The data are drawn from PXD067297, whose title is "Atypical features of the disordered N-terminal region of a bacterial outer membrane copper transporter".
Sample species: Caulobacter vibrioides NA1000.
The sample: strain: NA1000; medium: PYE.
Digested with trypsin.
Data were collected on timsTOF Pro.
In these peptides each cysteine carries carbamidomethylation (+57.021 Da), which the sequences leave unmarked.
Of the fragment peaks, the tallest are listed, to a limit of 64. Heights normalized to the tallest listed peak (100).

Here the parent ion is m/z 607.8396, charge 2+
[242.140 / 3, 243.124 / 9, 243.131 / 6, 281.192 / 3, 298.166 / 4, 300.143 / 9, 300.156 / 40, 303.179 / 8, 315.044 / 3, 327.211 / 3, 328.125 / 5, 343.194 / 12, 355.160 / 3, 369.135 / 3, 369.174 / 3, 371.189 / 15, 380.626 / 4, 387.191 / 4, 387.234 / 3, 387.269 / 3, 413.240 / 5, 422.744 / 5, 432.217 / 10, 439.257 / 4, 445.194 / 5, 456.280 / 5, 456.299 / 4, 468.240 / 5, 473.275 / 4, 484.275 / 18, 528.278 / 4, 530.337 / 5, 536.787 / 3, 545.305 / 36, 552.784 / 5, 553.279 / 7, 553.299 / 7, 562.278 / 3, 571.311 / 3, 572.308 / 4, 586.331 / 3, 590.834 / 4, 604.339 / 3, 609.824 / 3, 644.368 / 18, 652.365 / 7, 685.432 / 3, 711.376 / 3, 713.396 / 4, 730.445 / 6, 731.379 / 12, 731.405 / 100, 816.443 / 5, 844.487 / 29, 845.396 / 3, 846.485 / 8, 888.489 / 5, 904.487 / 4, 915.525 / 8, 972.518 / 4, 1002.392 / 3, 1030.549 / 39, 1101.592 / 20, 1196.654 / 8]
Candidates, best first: {"LADALSVIEQR": "very strong"}
Mods: none
Calculated monoisotopic mass: 1213.6667 Da
Matched intensity: 68%
Backbone bonds with an ion: 9 of 10
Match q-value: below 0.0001
Organism: Caulobacter vibrioides
Order not fixed by the main ion series: Q10-R11
Interpreted peaks:
* 243.131 = int(IE)
* 300.156 = b3
* 303.179 = y2
* 343.194 = a4
* 371.189 = b4
* 422.744 = y7²⁺
* 432.217 = y3
* 456.280 = a5
* 484.275 = b5
* 528.278 = y4-NH3
* 545.305 = y4
* 553.299 = b6-H2O
* 571.311 = b6
* 644.368 = y5
* 652.365 = b7-H2O
* 713.396 = y6-H2O
* 731.405 = y6
* 844.487 = y7
* 915.525 = y8
* 1030.549 = y9
* 1101.592 = y10